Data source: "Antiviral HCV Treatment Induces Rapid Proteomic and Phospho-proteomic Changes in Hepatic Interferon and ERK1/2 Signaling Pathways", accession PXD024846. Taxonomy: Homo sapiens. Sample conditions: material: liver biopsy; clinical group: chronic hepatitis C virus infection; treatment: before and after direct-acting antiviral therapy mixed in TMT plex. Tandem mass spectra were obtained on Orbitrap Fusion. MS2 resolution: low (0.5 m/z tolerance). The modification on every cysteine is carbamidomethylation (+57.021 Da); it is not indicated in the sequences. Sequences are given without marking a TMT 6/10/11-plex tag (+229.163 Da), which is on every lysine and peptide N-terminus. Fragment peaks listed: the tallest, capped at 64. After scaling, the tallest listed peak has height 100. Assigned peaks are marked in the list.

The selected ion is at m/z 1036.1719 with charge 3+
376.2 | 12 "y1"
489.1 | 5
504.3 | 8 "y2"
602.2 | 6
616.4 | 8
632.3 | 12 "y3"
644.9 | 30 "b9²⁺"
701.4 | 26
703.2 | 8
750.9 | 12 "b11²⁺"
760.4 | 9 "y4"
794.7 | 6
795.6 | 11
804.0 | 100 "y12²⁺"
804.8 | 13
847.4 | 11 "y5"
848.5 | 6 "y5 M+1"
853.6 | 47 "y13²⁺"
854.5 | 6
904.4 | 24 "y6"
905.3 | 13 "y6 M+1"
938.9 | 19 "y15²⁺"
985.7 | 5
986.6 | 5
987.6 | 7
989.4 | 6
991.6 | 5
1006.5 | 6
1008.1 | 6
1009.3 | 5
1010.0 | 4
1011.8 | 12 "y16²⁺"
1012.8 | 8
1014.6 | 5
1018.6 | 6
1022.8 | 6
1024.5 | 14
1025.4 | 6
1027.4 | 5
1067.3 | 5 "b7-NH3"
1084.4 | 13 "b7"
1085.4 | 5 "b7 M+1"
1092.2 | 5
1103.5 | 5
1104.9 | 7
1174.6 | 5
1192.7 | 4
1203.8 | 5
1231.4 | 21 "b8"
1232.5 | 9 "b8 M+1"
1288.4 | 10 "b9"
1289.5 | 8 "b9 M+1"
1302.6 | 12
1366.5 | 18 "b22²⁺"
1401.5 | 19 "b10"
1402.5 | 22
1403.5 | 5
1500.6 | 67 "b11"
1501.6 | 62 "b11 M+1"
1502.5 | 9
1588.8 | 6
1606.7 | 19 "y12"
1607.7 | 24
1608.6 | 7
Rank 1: SES[+79.9663]NEDLFGLVPFDEITGSQQQK [0.70]; or S[+79.9663]ESNEDLFGLVPFDEITGSQQQK [0.30]
Positional isomers that this scan does not fully resolve.
From protein: BMP-2-inducible protein kinase (BMP2K, Q9NSY1) | Protein's organism: Homo sapiens | Measured neutral mass: 3105.494 Da